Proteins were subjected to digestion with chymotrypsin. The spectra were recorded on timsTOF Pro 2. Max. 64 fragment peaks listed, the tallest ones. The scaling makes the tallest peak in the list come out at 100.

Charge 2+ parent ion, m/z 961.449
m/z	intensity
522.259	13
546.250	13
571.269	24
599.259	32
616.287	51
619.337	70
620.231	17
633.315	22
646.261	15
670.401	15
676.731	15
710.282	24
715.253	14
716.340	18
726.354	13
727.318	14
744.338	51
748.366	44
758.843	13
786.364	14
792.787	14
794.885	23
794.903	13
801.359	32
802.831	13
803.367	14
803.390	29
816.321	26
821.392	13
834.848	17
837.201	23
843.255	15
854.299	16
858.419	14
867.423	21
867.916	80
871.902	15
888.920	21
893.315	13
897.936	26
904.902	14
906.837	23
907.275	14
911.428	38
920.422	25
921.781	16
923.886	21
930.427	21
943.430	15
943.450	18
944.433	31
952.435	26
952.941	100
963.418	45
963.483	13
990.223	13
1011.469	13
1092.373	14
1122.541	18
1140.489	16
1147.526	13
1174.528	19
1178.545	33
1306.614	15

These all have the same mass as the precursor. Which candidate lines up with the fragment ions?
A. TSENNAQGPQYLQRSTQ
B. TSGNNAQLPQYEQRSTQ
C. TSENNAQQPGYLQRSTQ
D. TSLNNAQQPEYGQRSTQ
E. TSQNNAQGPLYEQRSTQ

E; TSQNNAQGPLYEQRSTQ. Totals of matched b and y ions: 2 for A, 7 for B, 2 for C, 2 for D and 12 for E.

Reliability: very high, 99%
Ions assigned:
* 599.259 = b6-NH3
* 616.287 = b6
* 619.337 = y5
* 716.340 = a7
* 727.318 = b7-NH3
* 744.338 = b7
* 748.366 = y6
* 794.885 = y14-NH3^2
* 801.359 = b8
* 803.390 = y14^2
* 858.419 = y15-H2O^2
* 867.423 = y15^2
* 911.428 = y7
* 952.435 = precursor-H2O^2
* 952.941 = precursor-NH3^2
* 1011.469 = b10
* 1174.528 = b11
* 1178.545 = y10
* 1306.614 = y11